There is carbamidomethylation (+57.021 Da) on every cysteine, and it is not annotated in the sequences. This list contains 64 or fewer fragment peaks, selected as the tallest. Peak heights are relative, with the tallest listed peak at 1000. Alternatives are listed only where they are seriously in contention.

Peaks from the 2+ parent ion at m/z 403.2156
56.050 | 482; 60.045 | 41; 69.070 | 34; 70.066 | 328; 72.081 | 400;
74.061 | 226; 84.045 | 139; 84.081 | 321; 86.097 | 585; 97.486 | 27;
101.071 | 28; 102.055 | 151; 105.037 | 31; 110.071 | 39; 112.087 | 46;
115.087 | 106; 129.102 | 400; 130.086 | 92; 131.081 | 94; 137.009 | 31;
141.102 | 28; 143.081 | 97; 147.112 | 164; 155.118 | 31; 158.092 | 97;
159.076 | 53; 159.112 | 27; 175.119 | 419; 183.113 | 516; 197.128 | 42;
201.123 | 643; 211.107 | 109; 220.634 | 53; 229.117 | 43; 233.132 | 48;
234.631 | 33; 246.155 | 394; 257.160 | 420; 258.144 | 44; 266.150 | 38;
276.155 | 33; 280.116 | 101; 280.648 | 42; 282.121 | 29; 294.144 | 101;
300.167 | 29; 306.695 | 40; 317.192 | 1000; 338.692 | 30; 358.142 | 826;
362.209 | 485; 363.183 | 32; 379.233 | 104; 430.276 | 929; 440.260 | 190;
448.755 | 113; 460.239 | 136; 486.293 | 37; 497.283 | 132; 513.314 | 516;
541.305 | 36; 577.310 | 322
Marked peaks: y1 +R (175.119), y2 +A (246.155), y3 +A (317.192), y4 +L (430.276), y5 +M[+15.9949] (577.310), y6++ +V (338.692), b2 +EV (229.117), y1-NH3 (158.092), y3-NH3 (300.167), y5-CH4SO (513.314), y5-NH3++ (280.648), y6-CH4SO++ (306.695), b2-H2O (211.107), b3-H2O (358.142), a1 (102.055), a2 (201.123), int. AA-CO (115.087), int. AA (143.081), V immonium (72.081), E-H2O immonium (84.045), L/I immonium (86.097), R-NH3 immonium (112.087)
Rank 1: EVM[+15.9949]LAAR
Match probability: 0.99
Lower-ranked matches: none close
Modified residues: oxidation on M3
Precursor mass error: +0.3 ppm
Observed mass: 804.417 Da

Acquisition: Species in the dataset: Macaca mulatta and Rattus norvegicus. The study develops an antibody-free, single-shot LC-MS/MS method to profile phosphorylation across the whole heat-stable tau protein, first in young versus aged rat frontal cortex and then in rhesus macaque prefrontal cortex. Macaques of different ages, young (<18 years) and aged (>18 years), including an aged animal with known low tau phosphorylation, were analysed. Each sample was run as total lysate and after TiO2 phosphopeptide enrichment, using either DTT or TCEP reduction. Heat-stable (boiled, high salt, beta-mercaptoethanol) brain lysate; DTT or TCEP reduction, iodoacetamide alkylation, trypsin digestion, C18 desalting; total or TiO2-enriched phosphopeptides; nanoAcquity C18 140 min gradient, Q Exactive Plus, top-20 DDA HCD. The enzyme used for digestion was trypsin.